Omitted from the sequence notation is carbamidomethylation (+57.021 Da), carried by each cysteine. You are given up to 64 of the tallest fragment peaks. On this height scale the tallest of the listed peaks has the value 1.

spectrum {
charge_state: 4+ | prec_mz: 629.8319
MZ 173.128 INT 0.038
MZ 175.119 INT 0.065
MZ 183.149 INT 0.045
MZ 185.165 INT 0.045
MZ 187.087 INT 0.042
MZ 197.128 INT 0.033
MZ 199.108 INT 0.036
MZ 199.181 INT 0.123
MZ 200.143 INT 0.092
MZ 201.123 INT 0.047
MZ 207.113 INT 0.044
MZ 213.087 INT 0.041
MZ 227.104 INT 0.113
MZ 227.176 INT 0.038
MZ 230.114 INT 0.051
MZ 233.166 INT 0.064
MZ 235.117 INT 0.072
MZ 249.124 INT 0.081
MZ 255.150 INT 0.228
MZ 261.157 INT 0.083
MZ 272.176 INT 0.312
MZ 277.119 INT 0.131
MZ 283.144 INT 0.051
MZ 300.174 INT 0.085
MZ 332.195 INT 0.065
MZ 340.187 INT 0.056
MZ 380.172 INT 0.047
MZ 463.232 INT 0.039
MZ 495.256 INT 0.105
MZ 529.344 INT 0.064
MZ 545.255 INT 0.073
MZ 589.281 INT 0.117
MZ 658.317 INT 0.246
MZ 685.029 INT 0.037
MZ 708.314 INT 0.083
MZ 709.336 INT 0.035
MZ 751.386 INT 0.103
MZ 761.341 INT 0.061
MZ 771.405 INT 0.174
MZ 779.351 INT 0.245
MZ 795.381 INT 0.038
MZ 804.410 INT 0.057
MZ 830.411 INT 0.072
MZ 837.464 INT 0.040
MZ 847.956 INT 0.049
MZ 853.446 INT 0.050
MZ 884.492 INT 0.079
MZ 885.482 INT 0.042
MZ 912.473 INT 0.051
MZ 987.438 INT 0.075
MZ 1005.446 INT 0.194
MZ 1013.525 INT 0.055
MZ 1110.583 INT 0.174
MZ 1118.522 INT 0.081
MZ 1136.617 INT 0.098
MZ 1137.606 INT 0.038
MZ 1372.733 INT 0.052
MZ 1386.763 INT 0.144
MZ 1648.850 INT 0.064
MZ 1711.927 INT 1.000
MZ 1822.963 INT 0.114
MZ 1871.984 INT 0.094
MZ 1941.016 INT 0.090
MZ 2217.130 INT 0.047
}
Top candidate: WLFETQPLDHINEGAHVQIIR, highly likely, 90%
Modified residues: none; Monoisotopic mass: 2515.2972 Da; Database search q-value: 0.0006; Source protein: Xin actin-binding repeat-containing protein 1 (xirp1, Q5PZ43); Organism: Danio rerio
Annotated peaks: y(1) at 175.12 | y(4) at 529.34 | y(10) at 1136.62 | y(12) at 1386.76 | y(13)(2+) at 751.39 | y(15) at 1711.93 | y(17) at 1941.02 | y(19) at 2217.13 | b(2) at 300.17 | y(15)-NH3(2+) at 847.96 | y(16)-NH3 at 1822.96 | a(2) at 272.18 | int PLDH at 463.23

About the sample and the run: The sample was obtained from Danio rerio. Homogenized mandible tissue protein (200 µg) digested by FASP with LysC and trypsin, C18 desalted; nanoUPLC 180 min reversed-phase gradient on Q Exactive HF, positive ESI, Top15 data-dependent HCD. Conditions of this sample: material: regenerating mandible tissue. Digestion protease: trypsin. Measurements were performed with Q Exactive HF as the instrument. Peaks come from MaxQuant's processed lists, in which most multiply charged fragments are given as 1+.